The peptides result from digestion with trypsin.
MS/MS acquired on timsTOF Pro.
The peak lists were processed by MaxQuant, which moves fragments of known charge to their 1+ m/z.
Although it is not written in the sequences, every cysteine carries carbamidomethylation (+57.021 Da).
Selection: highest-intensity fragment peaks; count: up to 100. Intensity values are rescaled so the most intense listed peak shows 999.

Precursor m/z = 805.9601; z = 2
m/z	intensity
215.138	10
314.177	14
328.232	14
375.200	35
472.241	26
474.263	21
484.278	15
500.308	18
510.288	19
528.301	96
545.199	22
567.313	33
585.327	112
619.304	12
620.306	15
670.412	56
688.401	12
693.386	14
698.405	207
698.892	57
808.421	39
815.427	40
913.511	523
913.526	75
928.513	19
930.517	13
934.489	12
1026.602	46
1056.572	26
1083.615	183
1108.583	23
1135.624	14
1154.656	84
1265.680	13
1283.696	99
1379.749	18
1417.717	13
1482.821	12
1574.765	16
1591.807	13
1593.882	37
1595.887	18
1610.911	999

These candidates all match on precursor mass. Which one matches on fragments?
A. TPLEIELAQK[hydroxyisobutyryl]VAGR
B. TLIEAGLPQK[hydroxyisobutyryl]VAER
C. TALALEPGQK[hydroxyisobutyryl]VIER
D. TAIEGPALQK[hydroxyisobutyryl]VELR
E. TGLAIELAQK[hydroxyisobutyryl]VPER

B. How many b and y ions match? 0 for A, 13 for B, 0 for C, 1 for D and 4 for E.

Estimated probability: 90%
Assignments: b2 = 215.138, y3 = 375.200, y4 = 474.263, a5 = 500.308, b5-H2O = 510.288, b5 = 528.301, b6-H2O = 567.313, b6 = 585.327, a7 = 670.412, y5 = 688.401, b7 = 698.405, y12++ = 698.892, y7 = 913.511, y8 = 1026.602, y9 = 1083.615, y10 = 1154.656, y11-H2O = 1265.680, y11 = 1283.696, y12-NH3 = 1379.749, parent = 1610.911